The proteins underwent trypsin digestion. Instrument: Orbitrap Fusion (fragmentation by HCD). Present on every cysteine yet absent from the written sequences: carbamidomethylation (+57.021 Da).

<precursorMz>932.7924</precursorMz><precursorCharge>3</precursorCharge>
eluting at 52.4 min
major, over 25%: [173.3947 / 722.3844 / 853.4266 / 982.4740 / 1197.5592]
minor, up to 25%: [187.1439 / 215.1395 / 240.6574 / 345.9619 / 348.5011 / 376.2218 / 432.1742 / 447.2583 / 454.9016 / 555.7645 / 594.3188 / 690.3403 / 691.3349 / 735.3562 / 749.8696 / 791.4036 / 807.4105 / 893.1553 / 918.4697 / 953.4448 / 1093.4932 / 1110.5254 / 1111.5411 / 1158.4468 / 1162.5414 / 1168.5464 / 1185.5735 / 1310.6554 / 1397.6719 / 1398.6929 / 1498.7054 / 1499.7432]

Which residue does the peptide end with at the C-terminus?
Lysine, written K.

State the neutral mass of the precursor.
In daltons, 2795.355, from (m/z − 1.00728) × 3.

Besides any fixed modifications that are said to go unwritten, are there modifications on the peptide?
The answer is no.

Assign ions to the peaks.
187.14 is a2; 215.14 is b2; 376.22 is y4; 447.26 is y5; 555.76 is y11^2; 594.32 is y6; 690.34 is b6-H2O; 722.38 is y8; 749.87 is y15^2; 807.41 is b7; 853.43 is y9; 953.44 is b8-NH3; 982.47 is y10; 1093.49 is y11-NH3; 1110.53 is y11; 1168.55 is b11-NH3; 1185.57 is b11; 1197.56 is y12; 1310.66 is y13; 1397.67 is y14; 1398.69 is p^2; 1498.71 is y15

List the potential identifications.
TLTFNMVYASGLTSLSQEMGAFASAAK
Est. probability: 99%
Other possibilities: none close

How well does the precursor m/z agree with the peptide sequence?
Computed m/z 932.7909, giving +1.6 ppm error.